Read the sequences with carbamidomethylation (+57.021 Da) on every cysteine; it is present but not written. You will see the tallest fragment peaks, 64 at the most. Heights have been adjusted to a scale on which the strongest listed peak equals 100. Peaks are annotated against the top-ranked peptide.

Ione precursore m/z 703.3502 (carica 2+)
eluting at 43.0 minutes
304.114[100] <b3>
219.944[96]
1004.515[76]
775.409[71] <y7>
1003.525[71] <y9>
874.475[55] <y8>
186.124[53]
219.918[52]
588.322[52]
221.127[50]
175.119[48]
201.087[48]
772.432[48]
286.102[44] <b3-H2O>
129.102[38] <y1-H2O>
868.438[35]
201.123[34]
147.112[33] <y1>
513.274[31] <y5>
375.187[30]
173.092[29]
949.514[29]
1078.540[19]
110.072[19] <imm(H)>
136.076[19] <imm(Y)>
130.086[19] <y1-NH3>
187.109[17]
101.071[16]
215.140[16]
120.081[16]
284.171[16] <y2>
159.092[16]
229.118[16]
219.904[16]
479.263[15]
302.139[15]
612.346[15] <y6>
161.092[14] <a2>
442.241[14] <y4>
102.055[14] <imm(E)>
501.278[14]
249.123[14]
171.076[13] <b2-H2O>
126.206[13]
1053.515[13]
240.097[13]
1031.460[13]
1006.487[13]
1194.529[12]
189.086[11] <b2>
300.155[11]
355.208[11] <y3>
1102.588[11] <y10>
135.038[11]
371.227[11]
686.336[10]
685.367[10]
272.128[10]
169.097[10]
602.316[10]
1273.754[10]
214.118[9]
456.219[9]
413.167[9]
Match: TSDVEVYVASAHK
How sure: 0.99
Elemental formula: C61H96N16O22; Calculated monoisotopic mass: 1404.6885 Da; Backbone bonds with an ion: 11 of 12; Measured neutral mass: 1404.686 Da

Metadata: In terms of species, the sample is from Drosophila melanogaster. Peptides were produced with trypsin as the protease. Measured on Q Exactive HF (HCD).